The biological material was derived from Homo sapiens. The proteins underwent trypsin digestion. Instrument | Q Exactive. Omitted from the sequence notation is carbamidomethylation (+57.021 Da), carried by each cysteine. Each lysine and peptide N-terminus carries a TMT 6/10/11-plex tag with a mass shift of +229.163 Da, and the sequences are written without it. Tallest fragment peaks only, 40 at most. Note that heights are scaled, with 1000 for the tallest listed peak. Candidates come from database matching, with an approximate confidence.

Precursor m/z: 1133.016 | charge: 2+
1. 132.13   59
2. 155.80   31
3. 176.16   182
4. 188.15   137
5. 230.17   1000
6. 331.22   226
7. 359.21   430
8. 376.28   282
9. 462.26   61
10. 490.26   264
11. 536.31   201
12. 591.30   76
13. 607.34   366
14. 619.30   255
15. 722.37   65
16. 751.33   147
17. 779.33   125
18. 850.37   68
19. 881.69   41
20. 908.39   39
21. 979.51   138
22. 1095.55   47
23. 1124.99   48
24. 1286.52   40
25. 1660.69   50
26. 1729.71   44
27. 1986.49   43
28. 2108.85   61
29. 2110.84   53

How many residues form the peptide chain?
16 residues long.

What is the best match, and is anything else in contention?
EMECAGTYDGSIDACK
Match probability: 99%

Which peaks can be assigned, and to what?
230.17 = cleaved tag, 331.22 = a1, 359.21 = b1, 376.28 = y1, 462.26 = a2, 490.26 = b2, 536.31 = y2, 591.30 = a3, 607.34 = y3, 619.30 = b3, 722.37 = y4, 751.33 = a4, 779.33 = b4, 850.37 = b5, 979.51 = y7, 1286.52 = b9

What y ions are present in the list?
y1, y2, y3, y4 and y7.

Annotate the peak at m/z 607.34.
The peak at m/z 607.34 is y3: the last 3 residues (ACK), charge 1+.

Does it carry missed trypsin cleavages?
It has none.